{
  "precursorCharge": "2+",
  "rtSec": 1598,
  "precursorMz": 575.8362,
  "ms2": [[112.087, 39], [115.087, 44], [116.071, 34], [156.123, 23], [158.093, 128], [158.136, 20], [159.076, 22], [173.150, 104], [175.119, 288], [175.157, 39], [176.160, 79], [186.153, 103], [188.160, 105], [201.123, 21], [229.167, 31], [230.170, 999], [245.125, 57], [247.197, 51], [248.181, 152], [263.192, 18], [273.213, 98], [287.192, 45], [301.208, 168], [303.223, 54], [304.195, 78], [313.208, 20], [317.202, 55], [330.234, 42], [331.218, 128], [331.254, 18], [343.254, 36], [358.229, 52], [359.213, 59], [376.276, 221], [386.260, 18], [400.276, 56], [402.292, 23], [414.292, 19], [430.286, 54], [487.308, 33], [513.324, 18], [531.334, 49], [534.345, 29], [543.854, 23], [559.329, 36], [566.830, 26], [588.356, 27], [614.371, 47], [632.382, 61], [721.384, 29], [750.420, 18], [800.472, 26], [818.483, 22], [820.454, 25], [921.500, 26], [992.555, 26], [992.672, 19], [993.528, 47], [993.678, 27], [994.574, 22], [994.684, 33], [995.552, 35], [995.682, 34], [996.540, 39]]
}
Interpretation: [TMT6plex]-TVTTVSASR [0.99]
Molecular formula: C45[13C]4H88N13[15N]O17
Mass error: +1.9 ppm
Matched intensity: 47%
Bonds covered: 6 of 8
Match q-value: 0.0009
Observed mass: 1149.658 Da
Order not shown by the fragments: V5-S6, A7-S8
Fragment annotation: whole tag = 230.17 | y1 = 175.12 | y1-NH3 = 158.09 | b1 = 331.22 | b4 = 632.38 | y2-NH3 = 245.13 | a1 = 303.22 | b2 = 430.29 | b3 = 531.33 | b4-H2O = 614.37 | imm R-NH3 = 112.09 | y7 = 721.38 | precursor-H2O^2 = 566.83 | b6-H2O = 800.47 | y8 = 820.45 | a2 = 402.29 | b6 = 818.48 | b3-H2O = 513.32

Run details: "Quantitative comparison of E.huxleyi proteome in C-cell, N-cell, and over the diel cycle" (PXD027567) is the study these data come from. This one is from Emiliania huxleyi. The digestion used trypsin. Acquired on Q Exactive HF with HCD.